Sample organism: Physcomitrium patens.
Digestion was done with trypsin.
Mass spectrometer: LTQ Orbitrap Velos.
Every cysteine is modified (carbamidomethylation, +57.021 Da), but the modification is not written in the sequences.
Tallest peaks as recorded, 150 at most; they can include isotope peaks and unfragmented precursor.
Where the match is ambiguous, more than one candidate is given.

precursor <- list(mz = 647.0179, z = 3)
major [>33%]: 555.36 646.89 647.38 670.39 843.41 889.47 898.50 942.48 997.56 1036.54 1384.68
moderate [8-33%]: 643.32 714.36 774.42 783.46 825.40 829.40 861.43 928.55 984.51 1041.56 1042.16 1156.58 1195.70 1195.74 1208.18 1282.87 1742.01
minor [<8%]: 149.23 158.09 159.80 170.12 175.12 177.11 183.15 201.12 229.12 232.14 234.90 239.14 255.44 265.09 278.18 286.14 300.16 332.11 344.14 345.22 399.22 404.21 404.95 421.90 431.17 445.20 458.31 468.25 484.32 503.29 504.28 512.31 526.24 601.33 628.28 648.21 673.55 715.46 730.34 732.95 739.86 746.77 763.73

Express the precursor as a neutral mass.
1938.032 Da, calculated as (m/z − 1.00728) × 3.

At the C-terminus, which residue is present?
Arginine, R.

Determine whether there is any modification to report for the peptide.
Nope.

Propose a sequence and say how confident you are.
IGEVLSDEVVDLDPILGR
Match confidence: confident, 99%

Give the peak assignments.
mz,ion
555.36,y5
1384.68,b13
898.50,y8
670.39,y6
843.41,b8
997.56,y9
942.48,b9
1156.58,b11
1041.56,b10
783.46,y7
825.40,b8-H2O
714.36,b7
278.18,y5^2
399.22,b4
345.22,y3
445.20,LSDE internal
458.31,y4
512.31,b5
300.16,b3
332.11,SDE internal
344.14,DEV internal
229.12,EV internal
232.14,y2
201.12,LS internal
175.12,y1
158.09,y1-NH3

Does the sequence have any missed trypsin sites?
Count: 0.

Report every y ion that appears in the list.
y1, y2, y3, y4, y5, y6, y7, y8 and y9.

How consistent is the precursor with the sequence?
Calculated m/z: 647.0176; error: +0.5 ppm.